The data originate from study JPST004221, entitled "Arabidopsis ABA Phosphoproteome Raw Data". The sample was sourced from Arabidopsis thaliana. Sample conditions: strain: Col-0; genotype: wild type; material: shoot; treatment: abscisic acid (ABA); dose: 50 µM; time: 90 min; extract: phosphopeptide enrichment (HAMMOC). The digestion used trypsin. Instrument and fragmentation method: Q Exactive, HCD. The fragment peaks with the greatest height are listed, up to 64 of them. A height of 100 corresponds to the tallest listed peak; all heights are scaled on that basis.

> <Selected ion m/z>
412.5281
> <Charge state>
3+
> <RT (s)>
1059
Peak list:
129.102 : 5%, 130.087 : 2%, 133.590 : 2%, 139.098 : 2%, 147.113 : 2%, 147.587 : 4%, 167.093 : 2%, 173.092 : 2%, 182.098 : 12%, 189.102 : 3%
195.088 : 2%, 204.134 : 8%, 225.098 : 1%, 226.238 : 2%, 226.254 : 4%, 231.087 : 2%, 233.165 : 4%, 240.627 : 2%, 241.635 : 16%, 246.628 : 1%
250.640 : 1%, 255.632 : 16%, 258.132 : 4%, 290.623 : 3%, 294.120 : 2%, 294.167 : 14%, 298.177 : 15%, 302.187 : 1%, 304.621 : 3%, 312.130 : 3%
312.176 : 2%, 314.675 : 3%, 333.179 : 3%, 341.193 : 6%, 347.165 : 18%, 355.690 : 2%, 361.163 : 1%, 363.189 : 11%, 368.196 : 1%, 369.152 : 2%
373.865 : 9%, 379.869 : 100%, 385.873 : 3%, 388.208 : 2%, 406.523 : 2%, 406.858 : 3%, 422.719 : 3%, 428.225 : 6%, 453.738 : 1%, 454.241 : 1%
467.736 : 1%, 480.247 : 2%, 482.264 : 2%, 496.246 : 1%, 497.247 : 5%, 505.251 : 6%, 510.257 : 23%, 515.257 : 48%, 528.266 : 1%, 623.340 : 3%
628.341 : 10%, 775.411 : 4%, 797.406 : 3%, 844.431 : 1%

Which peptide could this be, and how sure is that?
RHS(+79.97)FISSHGK (high, 99%)

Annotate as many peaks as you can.
129.102: y1-H2O
130.087: y1-NH3
147.113: y1
147.587: b2^2
167.093: int(HG-CO)
182.098: b3-H3PO4^2
195.088: int(HG)
204.134: y2
225.098: int(SH)
231.087: b3^2
255.632: b4-H3PO4^2
258.132: y5^2
294.120: int(SSH-H2O)
294.167: b2
304.621: b4^2
312.130: int(SSH)
312.176: b5-H3PO4^2
314.675: y6^2
341.193: y3
355.690: b6-H3PO4^2
361.163: b5^2
363.189: b3-H3PO4
369.152: int(SSHG)
379.869: precursor-H3PO4^3
388.208: y7^2
406.523: precursor-H2O^3
422.719: y8-H3PO4^2
428.225: y4
467.736: b8-H3PO4^2
496.246: b9-H3PO4^2
497.247: y5-H2O
510.257: b4-H3PO4
515.257: y5
623.340: b5-H3PO4
628.341: y6
775.411: y7
797.406: b7-H3PO4
844.431: y8-H3PO4

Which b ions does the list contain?
b2, b3, b4 and b5.